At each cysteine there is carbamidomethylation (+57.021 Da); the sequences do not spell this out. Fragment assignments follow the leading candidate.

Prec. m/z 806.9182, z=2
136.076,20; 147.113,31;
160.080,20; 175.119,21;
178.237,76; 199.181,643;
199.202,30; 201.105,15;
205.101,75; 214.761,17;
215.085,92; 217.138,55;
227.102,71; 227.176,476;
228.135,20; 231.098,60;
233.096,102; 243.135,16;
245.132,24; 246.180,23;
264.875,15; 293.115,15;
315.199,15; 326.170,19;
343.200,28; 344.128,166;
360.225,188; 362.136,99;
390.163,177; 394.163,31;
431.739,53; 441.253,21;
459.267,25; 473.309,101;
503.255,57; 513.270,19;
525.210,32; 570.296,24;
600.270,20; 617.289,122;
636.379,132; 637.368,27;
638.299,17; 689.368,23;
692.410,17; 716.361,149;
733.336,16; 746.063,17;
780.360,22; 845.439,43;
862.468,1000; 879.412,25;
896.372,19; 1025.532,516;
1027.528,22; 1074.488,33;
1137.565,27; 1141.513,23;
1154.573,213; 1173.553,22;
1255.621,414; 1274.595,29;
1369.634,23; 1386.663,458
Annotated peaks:
m/z 147.113: y1
m/z 246.180: y2
m/z 360.225: y3
m/z 473.309: y4
m/z 636.379: y5
m/z 862.468: y7
m/z 431.739: y7++
m/z 1025.532: y8
m/z 513.270: y8++
m/z 1154.573: y9
m/z 1255.621: y10
m/z 1386.663: y11
m/z 227.176: b2
m/z 459.267: b4
m/z 343.200: y3-NH3
m/z 845.439: y7-NH3
m/z 1369.634: y11-NH3
m/z 441.253: b4-H2O
m/z 570.296: b5-H2O
m/z 199.181: a2
m/z 205.101: internal-MT-CO
m/z 215.085: internal-MT-H2O
m/z 217.138: internal-IM-CO
m/z 227.102: internal-PE
m/z 228.135: internal-LN
m/z 231.098: internal-TE
m/z 233.096: internal-MT
m/z 245.132: internal-IM
m/z 293.115: internal-EY
m/z 344.128: internal-MTE-H2O
m/z 362.136: internal-MTE
m/z 390.163: internal-EYP
m/z 394.163: internal-TEY
m/z 503.255: internal-PEYL
m/z 716.361: internal-PEYLNV
m/z 136.076: immonium Y
Top candidate: LIMTEYPEYLNVK (99%)
PTMs: none
Theoretical neutral mass: 1611.8218 Da
Mass error: +0.0 ppm
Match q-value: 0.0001
Source protein: MMS19 nucleotide excision repair protein (LOC113505769, A0A7E5WW46)
Location: 780-792
Organism: Trichoplusia ni
Measured neutral mass: 1611.822 Da

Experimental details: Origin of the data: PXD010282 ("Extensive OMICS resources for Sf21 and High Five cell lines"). Species in the dataset: Spodoptera frugiperda and Trichoplusia ni. Sample details: strain: High Five; material: cells; extract: tryptic peptides, high pH reversed-phase prefractionated; method: MaxQuant Andromeda peak list, HCD FTMS. Protein digestion was performed with trypsin. Charge deconvolution was applied to those fragments whose charge was readable.